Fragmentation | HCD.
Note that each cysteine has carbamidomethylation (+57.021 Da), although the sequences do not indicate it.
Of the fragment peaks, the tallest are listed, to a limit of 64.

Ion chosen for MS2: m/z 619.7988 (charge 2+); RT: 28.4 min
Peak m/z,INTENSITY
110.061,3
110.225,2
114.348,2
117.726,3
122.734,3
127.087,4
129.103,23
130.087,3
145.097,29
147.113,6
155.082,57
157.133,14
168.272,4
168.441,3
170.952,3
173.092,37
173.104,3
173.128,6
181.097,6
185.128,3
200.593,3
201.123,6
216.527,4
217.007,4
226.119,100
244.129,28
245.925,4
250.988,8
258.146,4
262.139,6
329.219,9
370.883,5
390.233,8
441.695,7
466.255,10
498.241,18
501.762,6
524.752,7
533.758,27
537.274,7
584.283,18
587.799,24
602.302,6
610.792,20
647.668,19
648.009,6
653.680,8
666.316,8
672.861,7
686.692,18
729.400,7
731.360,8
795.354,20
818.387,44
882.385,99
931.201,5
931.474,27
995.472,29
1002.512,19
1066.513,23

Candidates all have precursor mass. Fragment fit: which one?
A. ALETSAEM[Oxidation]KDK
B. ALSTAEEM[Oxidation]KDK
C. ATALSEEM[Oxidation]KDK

C, namely ATALSEEM[Oxidation]KDK. How many b and y ions match? 7 for A, 8 for B and 15 for C.

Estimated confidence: secure
Assignments:
y1+: 147.113
y2+: 262.139
y3+: 390.233
y4+: 537.274
y5+: 666.316
y6+: 795.354
y7+: 882.385
y7++: 441.695
y8+: 995.472
y8++: 498.241
y9+: 1066.513
y9++: 533.758
y10++: 584.283
b2+: 173.092
b3+: 244.129
y1-H2O+: 129.103
y1-NH3+: 130.087
y6-CH4SO+: 731.360
y7-CH4SO+: 818.387
y8-CH4SO+: 931.474
y9-CH4SO+: 1002.512
y9-CH4SO++: 501.762
y9-H2O++: 524.752
b2-H2O+: 155.082
b3-H2O+: 226.119
a2+: 145.097
prec-CH4SO++: 587.799
prec-H2O++: 610.792
int. AL-CO: 157.133
int. LS-CO: 173.128
int. AL: 185.128
int. LS: 201.123